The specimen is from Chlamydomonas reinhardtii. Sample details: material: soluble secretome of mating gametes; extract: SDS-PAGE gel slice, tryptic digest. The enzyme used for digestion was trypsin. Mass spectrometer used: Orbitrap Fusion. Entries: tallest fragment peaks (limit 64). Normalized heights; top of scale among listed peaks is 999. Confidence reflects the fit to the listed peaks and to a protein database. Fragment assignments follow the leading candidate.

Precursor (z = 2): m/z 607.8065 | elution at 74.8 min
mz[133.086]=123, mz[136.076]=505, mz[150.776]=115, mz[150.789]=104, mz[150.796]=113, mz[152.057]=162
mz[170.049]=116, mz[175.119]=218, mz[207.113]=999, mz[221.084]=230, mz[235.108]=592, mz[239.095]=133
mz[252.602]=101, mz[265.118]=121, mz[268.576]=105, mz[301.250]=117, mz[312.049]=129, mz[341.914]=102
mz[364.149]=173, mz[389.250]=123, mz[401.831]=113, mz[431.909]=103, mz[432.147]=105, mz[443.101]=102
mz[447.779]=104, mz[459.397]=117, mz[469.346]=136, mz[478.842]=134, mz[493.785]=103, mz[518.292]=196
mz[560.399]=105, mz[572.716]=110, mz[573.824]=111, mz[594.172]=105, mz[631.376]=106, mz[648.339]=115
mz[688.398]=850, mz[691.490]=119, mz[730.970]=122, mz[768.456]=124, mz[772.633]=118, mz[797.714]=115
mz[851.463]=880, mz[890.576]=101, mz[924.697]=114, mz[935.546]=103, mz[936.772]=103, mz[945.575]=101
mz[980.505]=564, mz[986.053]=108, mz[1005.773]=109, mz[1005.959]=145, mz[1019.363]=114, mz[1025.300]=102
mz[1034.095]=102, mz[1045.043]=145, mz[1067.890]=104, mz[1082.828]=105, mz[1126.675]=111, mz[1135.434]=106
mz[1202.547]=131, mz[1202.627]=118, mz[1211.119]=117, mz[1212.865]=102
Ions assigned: [(207.113, "a(2)"), (851.463, "y(7)"), (688.398, "y(6)"), (235.108, "b(2)"), (980.505, "y(8)"), (136.076, "Y immonium"), (175.119, "y(1)"), (518.292, "y(4)"), (364.149, "b(3)"), (389.250, "y(3)"), (631.376, "y(5)")]
Top hit: AYEYGLETLR - very high, 99%
Mods: none
Monoisotopic mass: 1213.5979 Da
Precursor mass error: +0.4 ppm
Neutral mass: 1213.598 Da